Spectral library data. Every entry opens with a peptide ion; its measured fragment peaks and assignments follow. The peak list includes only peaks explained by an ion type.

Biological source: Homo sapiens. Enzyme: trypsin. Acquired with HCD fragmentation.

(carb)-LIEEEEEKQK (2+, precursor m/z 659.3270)
pico 102.055 intens. 470 = imm. E
pico 129.102 intens. 916 = a1
pico 147.112 intens. 196 = y1
pico 157.096 intens. 696 = b1
pico 241.081 intens. 223 = EE-H2O internal
pico 243.132 intens. 162 = IE internal
pico 259.091 intens. 490 = EE internal
pico 270.179 intens. 475 = b2
pico 399.221 intens. 145 = b3
pico 403.265 intens. 195 = y3
pico 515.734 intens. 213 = y8-H2O^2
pico 524.740 intens. 244 = y8^2
pico 581.281 intens. 440 = y9^2
pico 650.813 intens. 560 = prec-NH3^2
pico 661.346 intens. 149 = y5
pico 790.391 intens. 308 = y6
pico 919.430 intens. 539 = y7
pico 1030.470 intens. 172 = y8-H2O
pico 1031.464 intens. 202 = y8-H2O iso1
pico 1048.474 intens. 999 = y8
pico 1161.556 intens. 269 = y9
ID confidence: 0.99

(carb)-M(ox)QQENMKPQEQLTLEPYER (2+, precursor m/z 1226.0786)
pico 101.071 intens. 90 = imm. Q
pico 175.119 intens. 283 = y1
pico 191.048 intens. 95 = b1
pico 226.119 intens. 82 = PQ internal
pico 240.098 intens. 83 = QE-H2O internal
pico 244.093 intens. 51 = EN internal
pico 255.108 intens. 45 = b2-CH4SO
pico 257.125 intens. 134 = QQ internal
pico 258.109 intens. 112 = QE internal
pico 302.081 intens. 102 = b2-NH3
pico 304.162 intens. 46 = y2
pico 319.108 intens. 95 = b2
pico 355.161 intens. 87 = PQE internal
pico 372.152 intens. 107 = QEN internal
pico 386.167 intens. 82 = QQE internal
pico 430.139 intens. 78 = b3-NH3
pico 483.220 intens. 74 = PQEQ internal
pico 500.210 intens. 46 = QQEN internal
pico 547.251 intens. 153 = y4-NH3
pico 564.278 intens. 999 = y4
pico 693.321 intens. 247 = y5
pico 806.405 intens. 135 = y6
pico 907.453 intens. 231 = y7
pico 1020.535 intens. 118 = y8
pico 1148.592 intens. 127 = y9
pico 1277.637 intens. 50 = y10
pico 1502.748 intens. 662 = y12
pico 1630.836 intens. 50 = y13
ID confidence: 0.99

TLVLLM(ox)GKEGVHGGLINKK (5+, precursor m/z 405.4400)
pico 110.072 intens. 151 = imm. H
pico 129.103 intens. 243 = y1-H2O
pico 130.087 intens. 93 = y1-NH3
pico 147.113 intens. 105 = y1
pico 185.166 intens. 240 = LV-CO internal
pico 187.145 intens. 999 = a2
pico 197.129 intens. 46 = b2-H2O
pico 199.181 intens. 95 = LL-CO internal
pico 213.161 intens. 75 = LV internal
pico 215.140 intens. 114 = b2
pico 227.176 intens. 43 = LL internal
pico 243.145 intens. 66 = NK internal
pico 275.209 intens. 33 = y2
pico 433.765 intens. 102 = y8^2
pico 495.274 intens. 46 = y14^3
pico 532.969 intens. 209 = y15^3
pico 570.665 intens. 40 = y16^3
pico 668.891 intens. 193 = y13^2
pico 672.444 intens. 31 = y6
pico 710.410 intens. 74 = y14-CH4SO^2
pico 712.439 intens. 29 = y7-NH3
pico 729.464 intens. 115 = y7
pico 742.408 intens. 120 = y14^2
pico 798.949 intens. 31 = y15^2
ID confidence: 0.90